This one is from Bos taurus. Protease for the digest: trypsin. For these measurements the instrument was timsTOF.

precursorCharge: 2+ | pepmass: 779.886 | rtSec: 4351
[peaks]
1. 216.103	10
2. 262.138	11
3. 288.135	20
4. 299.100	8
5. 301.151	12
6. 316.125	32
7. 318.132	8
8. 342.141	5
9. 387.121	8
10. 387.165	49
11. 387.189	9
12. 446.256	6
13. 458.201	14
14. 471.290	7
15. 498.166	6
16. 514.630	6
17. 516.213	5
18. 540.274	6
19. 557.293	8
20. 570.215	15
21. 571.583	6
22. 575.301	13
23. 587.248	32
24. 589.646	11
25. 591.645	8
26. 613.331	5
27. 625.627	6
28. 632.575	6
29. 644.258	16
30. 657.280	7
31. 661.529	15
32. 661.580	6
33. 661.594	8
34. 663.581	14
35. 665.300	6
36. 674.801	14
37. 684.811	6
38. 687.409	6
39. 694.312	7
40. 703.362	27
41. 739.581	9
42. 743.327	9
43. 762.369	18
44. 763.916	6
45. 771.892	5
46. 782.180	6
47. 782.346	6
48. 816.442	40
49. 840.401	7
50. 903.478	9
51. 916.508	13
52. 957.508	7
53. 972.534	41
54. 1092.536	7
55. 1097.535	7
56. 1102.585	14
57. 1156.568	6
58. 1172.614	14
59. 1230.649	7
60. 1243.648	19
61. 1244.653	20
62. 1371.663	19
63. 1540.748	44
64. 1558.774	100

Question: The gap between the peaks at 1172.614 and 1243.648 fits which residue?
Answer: Taking the difference yields 71.034, in agreement with alanine (A), residue mass 71.037.

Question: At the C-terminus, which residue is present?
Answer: K (lysine).

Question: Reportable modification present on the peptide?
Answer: No modification to report.

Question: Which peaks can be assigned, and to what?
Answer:
  262.138 y2 +DK
  446.256 y4 +AL
  575.301 y5 +E
  703.362 y6 +Q
  816.442 y7 +L
  972.534 y9 +GV
  1172.614 y11 +AE
  1243.648 y12 +A
  316.125 b2 +WE
  387.165 b3 +A
  458.201 b4 +A
  587.248 b5 +E
  644.258 b6 +G
  743.327 b7 +V
  557.293 y5-H2O
  613.331 y12-H2O 2+
  288.135 a2
  1558.774 p
  1244.653 y12 13C

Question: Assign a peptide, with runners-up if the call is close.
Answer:
- WEAAEGVLQEALDK: 99%

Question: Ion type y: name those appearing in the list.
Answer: y2, y4, y5, y6, y7, y9, y11 and y12.

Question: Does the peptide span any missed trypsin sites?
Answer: No.

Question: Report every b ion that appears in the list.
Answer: b2, b3, b4, b5, b6 and b7.

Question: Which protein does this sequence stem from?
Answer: Coatomer subunit epsilon (COPE, Q28104), residues 232 to 245.